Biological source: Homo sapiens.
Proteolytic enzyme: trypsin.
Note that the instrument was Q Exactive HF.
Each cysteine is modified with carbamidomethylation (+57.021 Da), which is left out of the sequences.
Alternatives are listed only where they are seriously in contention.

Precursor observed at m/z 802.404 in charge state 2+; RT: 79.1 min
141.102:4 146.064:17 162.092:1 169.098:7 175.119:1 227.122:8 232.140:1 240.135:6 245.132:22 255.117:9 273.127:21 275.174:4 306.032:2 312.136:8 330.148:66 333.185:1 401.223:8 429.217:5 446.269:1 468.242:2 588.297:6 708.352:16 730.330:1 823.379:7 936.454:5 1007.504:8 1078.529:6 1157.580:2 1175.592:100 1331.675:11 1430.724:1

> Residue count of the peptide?
It has 15 residues.

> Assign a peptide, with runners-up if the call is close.
#1 (+26)-M(ox)VGVPAALDMMLTGR [0.90]

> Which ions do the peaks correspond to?
175.119: y1 +R
232.140: y2 +G
333.185: y3 +T
446.269: y4 +L
708.352: y6 +MM
823.379: y7 +D
936.454: y8 +L
1007.504: y9 +A
1078.529: y10 +A
1175.592: y11 +P
588.297: y11 2+
1331.675: y13 +GV
1430.724: y14 +V
273.127: b2 +(+26)-M(ox)V
330.148: b3 +G
429.217: b4 +V
1157.580: y11-H2O
255.117: b2-H2O
312.136: b3-H2O
146.064: a1
245.132: a2
401.223: a4
141.102: int. PA-CO
169.098: int. PA
240.135: int. PAA
468.242: int. PAALD

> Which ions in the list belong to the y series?
y1, y2, y3, y4, y6, y7, y8, y9, y10, y11, y13 and y14.

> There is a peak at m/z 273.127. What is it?
m/z: 273.127 | Ion: b2 | Description: the first 2 residues (MV), charge 1+

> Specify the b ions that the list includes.
b2, b3 and b4.